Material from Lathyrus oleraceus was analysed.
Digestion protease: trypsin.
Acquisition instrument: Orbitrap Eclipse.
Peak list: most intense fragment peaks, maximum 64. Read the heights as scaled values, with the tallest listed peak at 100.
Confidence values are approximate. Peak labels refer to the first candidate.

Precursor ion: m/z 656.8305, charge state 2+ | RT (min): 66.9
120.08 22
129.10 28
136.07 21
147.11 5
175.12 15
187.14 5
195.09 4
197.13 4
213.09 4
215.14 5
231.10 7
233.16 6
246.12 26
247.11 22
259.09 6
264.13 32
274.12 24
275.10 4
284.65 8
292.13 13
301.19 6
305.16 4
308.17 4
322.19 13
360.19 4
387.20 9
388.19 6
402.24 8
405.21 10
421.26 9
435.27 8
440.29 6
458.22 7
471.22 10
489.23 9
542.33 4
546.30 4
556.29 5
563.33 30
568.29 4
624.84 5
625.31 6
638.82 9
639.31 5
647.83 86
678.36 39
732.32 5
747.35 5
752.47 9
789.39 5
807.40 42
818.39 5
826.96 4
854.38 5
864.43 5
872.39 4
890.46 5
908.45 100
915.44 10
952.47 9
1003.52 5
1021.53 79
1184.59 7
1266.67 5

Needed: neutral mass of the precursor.
(m/z − 1.00728) × 2 = 1311.646 Da.

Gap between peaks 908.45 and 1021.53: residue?
They sit 113.08 apart, and that matches leucine or isoleucine (L/I) (residue mass 113.08).

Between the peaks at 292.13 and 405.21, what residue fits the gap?
Taking the difference yields 113.08, in agreement with leucine or isoleucine (L/I), residue mass 113.08.

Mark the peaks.
ion	m/z
y7	908.45
prec-18^2+	647.83
y8	1021.53
y6	807.40
y5	678.36
a2	264.13
y4	563.33
b2-18	274.12
imm F	120.08
imm Y	136.07
y1	175.12
b2	292.13
y2	322.19
b3	405.21
b4-17	489.23
b3-18	387.20
y3	435.27
int TE	231.10
y9	1184.59
b3-17	388.19
y6-18	789.39
int LT	215.14
b6-18	732.32
int LT-28	187.14
y8-18	1003.52
int LT-18	197.13
y4-17	546.30
y2-17	305.16
int TE-18	213.09
b2-17	275.10

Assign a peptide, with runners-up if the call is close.
QYLTEDQIFR (99%)